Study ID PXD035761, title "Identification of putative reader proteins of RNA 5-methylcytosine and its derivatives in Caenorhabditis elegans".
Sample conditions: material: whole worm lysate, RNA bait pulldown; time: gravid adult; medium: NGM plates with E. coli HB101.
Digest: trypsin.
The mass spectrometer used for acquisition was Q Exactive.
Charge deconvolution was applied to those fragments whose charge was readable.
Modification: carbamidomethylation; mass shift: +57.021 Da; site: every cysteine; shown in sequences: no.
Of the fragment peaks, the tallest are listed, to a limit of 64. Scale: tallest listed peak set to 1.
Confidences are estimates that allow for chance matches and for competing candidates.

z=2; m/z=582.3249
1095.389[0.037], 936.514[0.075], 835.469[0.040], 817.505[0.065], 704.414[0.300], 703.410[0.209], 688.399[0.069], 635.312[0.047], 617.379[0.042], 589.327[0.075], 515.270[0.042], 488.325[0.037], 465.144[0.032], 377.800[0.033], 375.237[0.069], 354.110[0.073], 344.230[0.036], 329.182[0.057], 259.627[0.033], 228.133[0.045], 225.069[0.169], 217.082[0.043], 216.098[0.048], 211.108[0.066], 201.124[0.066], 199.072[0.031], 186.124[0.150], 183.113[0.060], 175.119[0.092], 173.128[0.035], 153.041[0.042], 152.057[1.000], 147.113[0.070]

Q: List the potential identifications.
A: LNTFVTNLNK
Est. probability: 99%

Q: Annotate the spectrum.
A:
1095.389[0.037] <?>, 936.514[0.075] <y8>, 835.469[0.040] <y7>, 817.505[0.065] <?>, 704.414[0.300] <?>, 703.410[0.209] <?>, 688.399[0.069] <y6>, 635.312[0.047] <?>, 617.379[0.042] <?>, 589.327[0.075] <y5>, 515.270[0.042] <?>, 488.325[0.037] <?>, 465.144[0.032] <?>, 377.800[0.033] <?>, 375.237[0.069] <?>, 354.110[0.073] <?>, 344.230[0.036] <?>, 329.182[0.057] <b3>, 259.627[0.033] <?>, 228.133[0.045] <b2>, 225.069[0.169] <?>, 217.082[0.043] <?>, 216.098[0.048] <?>, 211.108[0.066] <b2-NH3>, 201.124[0.066] <?>, 199.072[0.031] <?>, 186.124[0.150] <?>, 183.113[0.060] <?>, 175.119[0.092] <?>, 173.128[0.035] <?>, 153.041[0.042] <?>, 152.057[1.000] <?>, 147.113[0.070] <y1>

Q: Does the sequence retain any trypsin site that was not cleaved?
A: No site was missed.

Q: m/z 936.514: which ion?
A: The peak at m/z 936.514 is assigned to y8, which represents the last 8 residues (TFVTNLNK), charge 1+.

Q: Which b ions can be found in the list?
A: b2 and b3.